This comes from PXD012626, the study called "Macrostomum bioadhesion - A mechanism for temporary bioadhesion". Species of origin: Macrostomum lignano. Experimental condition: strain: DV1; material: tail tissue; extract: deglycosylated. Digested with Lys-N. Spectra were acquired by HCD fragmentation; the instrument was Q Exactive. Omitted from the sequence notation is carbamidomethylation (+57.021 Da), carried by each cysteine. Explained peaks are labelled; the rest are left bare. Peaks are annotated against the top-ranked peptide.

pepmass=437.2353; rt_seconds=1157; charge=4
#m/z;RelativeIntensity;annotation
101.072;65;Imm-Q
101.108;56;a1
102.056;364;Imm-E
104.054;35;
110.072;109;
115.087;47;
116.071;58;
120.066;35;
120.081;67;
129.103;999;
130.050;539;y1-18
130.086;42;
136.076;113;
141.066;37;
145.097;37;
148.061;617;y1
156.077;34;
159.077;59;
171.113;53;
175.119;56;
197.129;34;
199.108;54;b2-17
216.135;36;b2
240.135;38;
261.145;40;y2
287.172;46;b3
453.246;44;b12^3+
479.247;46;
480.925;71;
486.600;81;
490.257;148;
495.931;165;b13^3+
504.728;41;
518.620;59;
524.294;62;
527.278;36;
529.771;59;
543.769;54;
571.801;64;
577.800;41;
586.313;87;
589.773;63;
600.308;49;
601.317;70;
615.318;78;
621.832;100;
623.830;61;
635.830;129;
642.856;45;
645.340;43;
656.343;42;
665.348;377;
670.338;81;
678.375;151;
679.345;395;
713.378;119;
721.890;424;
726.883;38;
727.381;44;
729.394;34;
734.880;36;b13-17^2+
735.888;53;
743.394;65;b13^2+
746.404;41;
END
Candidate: KSALTAREQERSQLE - 80% / SALTAREQERSQLEK - 10%